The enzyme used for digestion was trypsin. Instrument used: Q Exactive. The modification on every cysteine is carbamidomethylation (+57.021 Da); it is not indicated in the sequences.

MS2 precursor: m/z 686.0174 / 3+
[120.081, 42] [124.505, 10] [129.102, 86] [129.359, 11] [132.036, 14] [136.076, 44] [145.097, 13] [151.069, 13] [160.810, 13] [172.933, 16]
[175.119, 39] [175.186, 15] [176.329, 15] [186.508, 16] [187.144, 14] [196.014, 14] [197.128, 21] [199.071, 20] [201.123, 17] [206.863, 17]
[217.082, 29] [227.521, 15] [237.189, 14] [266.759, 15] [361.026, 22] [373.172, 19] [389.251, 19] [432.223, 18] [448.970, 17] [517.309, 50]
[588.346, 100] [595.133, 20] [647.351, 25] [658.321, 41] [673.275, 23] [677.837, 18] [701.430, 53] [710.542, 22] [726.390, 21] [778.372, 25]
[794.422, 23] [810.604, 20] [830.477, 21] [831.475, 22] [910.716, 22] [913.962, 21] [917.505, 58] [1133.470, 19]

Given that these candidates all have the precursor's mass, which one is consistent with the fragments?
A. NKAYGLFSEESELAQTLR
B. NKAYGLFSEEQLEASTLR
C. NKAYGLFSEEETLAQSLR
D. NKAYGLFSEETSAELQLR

Best fit: A
Matched ions (b and y): 9 for A, 5 for B, 4 for C and 4 for D.

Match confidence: almost certain, 98%
Peak labels:
immonium F	120.081
immonium Y	136.076
y(1)	175.119
internal SE-H2O	199.071
internal SE	217.082
y(3)	389.251
b(8)-H2O^2+	432.223
y(4)	517.309
y(5)	588.346
b(6)	647.351
y(6)	701.430
b(7)	794.422
y(7)	830.477
y(7) 13C	831.475
y(8)	917.505